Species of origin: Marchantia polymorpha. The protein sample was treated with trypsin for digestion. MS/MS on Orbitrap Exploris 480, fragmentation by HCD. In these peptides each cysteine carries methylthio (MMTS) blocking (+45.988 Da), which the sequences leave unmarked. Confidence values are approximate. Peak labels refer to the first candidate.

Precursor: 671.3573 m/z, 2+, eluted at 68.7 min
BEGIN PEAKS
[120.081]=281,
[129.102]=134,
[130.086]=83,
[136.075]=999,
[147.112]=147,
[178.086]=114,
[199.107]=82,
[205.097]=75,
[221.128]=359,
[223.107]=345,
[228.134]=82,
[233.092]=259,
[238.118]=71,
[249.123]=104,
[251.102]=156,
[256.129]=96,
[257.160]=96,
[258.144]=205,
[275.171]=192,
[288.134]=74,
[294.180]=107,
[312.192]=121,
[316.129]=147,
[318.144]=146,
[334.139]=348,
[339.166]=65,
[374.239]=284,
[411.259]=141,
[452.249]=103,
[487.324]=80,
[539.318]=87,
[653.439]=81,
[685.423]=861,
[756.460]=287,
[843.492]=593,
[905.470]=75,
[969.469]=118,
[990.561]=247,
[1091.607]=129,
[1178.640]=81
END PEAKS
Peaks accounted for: 147.112: y1, 275.171: y2, 374.239: y3, 487.324: y4, 685.423: y6, 756.460: y7, 843.492: y8, 990.561: y9, 1091.607: y10, 1178.640: y11, 251.102: b2, 129.102: y1-H2O, 130.086: y1-NH3, 257.160: y2-H2O, 258.144: y2-NH3, 233.092: b2-H2O, 334.139: b3-H2O, 223.107: a2, 199.107: int PT, 221.128: int TF-CO, 228.134: int VQ, 238.118: int SAP-H2O, 249.123: int TF, 256.129: int SAP, 294.180: int PTI-H2O, 312.192: int PTI, 411.259: int PTIV, 539.318: int PTIVQ, 120.081: immonium F, 136.075: immonium Y
Best match: YSTFSAPTIVQK
Conf.: confident
Elemental formula: C62H96N14O19
Theoretical neutral mass: 1340.6976 Da
Precursor error: +1.8 ppm
Matched intensity: 88%
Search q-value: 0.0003
Precursor neutral mass: 1340.700 Da